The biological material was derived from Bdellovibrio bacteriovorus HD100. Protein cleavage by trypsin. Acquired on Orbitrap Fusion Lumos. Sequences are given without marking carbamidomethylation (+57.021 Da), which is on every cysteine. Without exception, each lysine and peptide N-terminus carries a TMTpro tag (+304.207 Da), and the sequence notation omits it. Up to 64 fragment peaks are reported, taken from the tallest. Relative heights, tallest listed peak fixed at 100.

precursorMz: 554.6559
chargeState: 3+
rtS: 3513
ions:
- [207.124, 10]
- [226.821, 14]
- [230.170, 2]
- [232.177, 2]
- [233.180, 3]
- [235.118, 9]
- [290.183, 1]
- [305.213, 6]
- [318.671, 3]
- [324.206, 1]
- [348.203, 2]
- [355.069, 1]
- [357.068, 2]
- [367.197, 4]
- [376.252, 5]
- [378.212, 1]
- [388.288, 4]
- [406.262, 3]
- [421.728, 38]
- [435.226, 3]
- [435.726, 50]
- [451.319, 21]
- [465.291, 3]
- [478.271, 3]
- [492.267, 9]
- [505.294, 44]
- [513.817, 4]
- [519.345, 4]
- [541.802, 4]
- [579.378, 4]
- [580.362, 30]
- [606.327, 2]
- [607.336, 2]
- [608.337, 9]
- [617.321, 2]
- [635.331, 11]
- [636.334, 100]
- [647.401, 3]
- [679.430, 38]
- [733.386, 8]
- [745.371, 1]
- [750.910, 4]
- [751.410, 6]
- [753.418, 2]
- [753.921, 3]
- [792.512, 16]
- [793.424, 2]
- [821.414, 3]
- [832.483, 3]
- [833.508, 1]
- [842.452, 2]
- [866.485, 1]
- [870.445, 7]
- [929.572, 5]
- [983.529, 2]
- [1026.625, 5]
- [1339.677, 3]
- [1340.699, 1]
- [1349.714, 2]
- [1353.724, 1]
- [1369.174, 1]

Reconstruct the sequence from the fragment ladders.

Precursor neutral mass is 1660.946 Da (m/z 554.6559, charge state 3+).

y ladder, starting at 19.018 for water plus a proton, read from the C-terminus:
y1 451.319: +432.301 = K(+304.21)
y2 580.362: +129.043 = E
y3 679.430: +99.068 = V
y4 792.512: +113.082 = L/I
y5 929.572: +137.060 = H
y6 1026.625: +97.053 = P
From: last y ion; to: whole peptide (MH+); difference: 635.33 = a gap (residues unknown)

The b ladder begins at 1.007 (a proton) and is read from the N-terminus:
b1 376.252: +375.245 = A with the terminal +304.21
b2 505.294: +129.042 = E
b3 636.334: +131.040 = M
b4 733.386: +97.052 = P
b5 870.445: +137.059 = H
b6 983.529: +113.084 = L/I
Remaining mass between the last b ion and MH+ - H2O: 660.41 = a gap (residues unknown)

Matched to AEMPHLVEK, 1660.947 Da calc. The steps do not tell L from I, so the letters chosen there are not shown by the ladders.

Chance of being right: 99%
Assignments: int PH-CO at 207.124 | int PH at 235.118 | whole tag at 305.213 | int PHL at 348.203 | b1 at 376.252 | b5++ at 435.726 | y1 at 451.319 | y5++ at 465.291 | b6++ at 492.267 | b2 at 505.294 | y6++ at 513.817 | b7++ at 541.802 | y2 at 580.362 | b8++ at 606.327 | a3 at 608.337 | b3 at 636.334 | y3 at 679.430 | b4 at 733.386 | y4 at 792.512 | a5 at 842.452 | b5 at 870.445 | y5 at 929.572 | b6 at 983.529 | y6 at 1026.625